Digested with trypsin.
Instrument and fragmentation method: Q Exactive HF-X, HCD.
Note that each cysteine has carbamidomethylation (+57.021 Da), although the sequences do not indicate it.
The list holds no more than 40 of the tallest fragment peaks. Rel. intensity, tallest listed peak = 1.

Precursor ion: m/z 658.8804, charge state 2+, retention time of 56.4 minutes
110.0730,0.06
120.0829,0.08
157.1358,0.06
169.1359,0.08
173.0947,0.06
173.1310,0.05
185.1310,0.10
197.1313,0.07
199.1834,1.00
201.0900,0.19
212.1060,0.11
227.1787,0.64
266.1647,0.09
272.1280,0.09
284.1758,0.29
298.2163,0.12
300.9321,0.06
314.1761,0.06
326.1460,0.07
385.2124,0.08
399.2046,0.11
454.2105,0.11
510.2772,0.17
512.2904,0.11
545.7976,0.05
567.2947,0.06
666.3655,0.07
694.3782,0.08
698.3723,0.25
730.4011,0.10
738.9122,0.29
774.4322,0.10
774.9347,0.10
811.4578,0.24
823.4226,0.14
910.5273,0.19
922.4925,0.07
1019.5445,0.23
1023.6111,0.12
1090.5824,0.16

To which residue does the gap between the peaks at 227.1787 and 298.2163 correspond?
The difference is 71.0376, which corresponds to alanine (A), residue mass 71.0371.

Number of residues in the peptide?
Number of residues: 11.

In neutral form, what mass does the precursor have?
The calculation (m/z − 1.00728) × 2 returns 1315.746 Da.

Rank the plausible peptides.
IIAPVEGWIYR
Posterior probability: 99%

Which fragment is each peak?
157.14 int IA-CO, 169.14 int PV-CO, 185.13 int IA, 197.13 int PV, 199.18 a2, 227.18 b2, 298.22 b3, 510.28 y8++, 545.80 y9++, 694.38 y5, 823.42 y6, 922.49 y7, 1019.54 y8, 1090.58 y9
Another precursor seems to contribute: ILAEAPNNQLVIWLDHK/3 at m/z 658.71, with 284.18 y2, 399.20 y3, 512.29 y4, 698.37 y5, 811.46 y6, 910.53 y7, 1023.61 y8